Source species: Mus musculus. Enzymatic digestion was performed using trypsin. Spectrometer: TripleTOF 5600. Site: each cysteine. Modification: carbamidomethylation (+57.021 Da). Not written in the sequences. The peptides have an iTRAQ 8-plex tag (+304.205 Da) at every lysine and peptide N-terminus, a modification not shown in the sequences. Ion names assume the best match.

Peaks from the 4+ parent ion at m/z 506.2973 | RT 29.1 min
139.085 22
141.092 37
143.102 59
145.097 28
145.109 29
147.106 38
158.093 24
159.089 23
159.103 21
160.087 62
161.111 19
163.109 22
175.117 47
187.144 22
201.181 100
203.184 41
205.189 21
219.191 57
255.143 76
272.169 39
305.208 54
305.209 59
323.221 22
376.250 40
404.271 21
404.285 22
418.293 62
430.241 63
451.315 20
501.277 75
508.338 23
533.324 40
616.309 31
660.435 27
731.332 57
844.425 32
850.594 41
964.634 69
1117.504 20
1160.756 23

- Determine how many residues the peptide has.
  Residue count: 13.

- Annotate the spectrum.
  y1 +R 175.117, y2 +P 272.169, y4 +SA 430.241, y5 +A 501.277, y6 +D 616.309, y7 +D 731.332, y8 +L 844.425, b1 +L 418.293, b2 +K 850.594, b3 +N 964.634, y1-NH3 158.093, y2-NH3 255.143, b5-H2O 1160.756, int KNI 660.435, tag ion 305.209

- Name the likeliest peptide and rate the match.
  * LKNITLDDASAPR 0.99

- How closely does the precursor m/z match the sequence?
  Theoretical m/z = 506.3005, thus error = -6.4 ppm.

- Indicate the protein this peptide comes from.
  Cold shock domain-containing protein E1 (Csde1, Q91W50), residues 757 to 769.